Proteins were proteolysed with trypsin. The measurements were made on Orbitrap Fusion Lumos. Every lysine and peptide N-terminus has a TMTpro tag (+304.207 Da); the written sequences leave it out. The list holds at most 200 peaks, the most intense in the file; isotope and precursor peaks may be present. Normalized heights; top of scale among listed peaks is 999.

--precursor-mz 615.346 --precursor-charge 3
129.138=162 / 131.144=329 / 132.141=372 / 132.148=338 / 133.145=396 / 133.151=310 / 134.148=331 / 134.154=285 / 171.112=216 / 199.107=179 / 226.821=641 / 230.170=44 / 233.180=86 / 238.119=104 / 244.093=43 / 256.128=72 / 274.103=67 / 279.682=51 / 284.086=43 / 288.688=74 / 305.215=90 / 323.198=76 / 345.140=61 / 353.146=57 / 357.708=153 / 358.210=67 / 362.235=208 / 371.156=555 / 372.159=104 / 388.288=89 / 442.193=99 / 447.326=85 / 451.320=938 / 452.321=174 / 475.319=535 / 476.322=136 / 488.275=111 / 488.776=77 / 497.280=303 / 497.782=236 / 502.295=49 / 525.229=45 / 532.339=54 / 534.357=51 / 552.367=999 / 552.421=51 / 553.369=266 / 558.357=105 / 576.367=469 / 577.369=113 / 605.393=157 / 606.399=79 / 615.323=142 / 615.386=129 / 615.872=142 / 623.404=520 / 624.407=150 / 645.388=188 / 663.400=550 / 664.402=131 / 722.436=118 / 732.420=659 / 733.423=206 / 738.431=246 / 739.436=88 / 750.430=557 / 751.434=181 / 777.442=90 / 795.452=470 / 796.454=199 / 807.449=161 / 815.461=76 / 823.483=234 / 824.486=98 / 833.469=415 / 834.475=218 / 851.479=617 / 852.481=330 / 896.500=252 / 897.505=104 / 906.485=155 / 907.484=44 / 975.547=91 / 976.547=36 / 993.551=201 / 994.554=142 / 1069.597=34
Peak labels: 129.14 tag reporter, 131.14 tag reporter, 132.14 tag reporter, 132.15 tag reporter, 133.15 tag reporter, 133.15 tag reporter, 134.15 tag reporter, 134.15 tag reporter, 171.11 internal TP-CO, 199.11 internal TP, 238.12 internal PTG-H2O, 244.09 internal GDA, 256.13 internal PTG, 274.10 internal TGD, 305.22 tag ion, 345.14 internal TGDA, 362.24 b1, 371.16 internal PTGD, 372.16 internal PTGD M+1, 442.19 internal PTGDA, 447.33 a2, 451.32 y1, 452.32 y1 M+1, 475.32 b2, 476.32 b2 M+1, 488.28 y7-H2O++, 488.78 y7-H2O++ M+1, 497.28 y7++, 497.78 y7++ M+1, 534.36 y2-H2O, 552.37 y2, 553.37 y2 M+1, 558.36 b3-H2O, 576.37 b3, 577.37 b3 M+1, 605.39 y3-H2O, 606.40 y3-H2O M+1, 623.40 y3, 624.41 y3 M+1, 645.39 b4-H2O, 663.40 b4, 664.40 b4 M+1, 722.44 a5, 732.42 b5-H2O, 733.42 b5-H2O M+1, 738.43 y4, 739.44 y4 M+1, 750.43 b5, 751.43 b5 M+1, 777.44 y5-H2O, 795.45 y5, 796.45 y5 M+1, 823.48 a6, 824.49 a6 M+1, 833.47 b6-H2O, 834.48 b6-H2O M+1, 851.48 b6, 852.48 b6 M+1, 896.50 y6, 897.51 y6 M+1, 975.55 y7-H2O, 976.55 y7-H2O M+1, 993.55 y7, 994.55 y7 M+1
Matches:
#1 GLTSSTPTGDATK: 99%
Modified residues: only the fixed ones
Monoisotopic mass: 1843.0184 Da
Bonds covered: 12 of 12
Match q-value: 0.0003
Precursor neutral mass: 1843.016 Da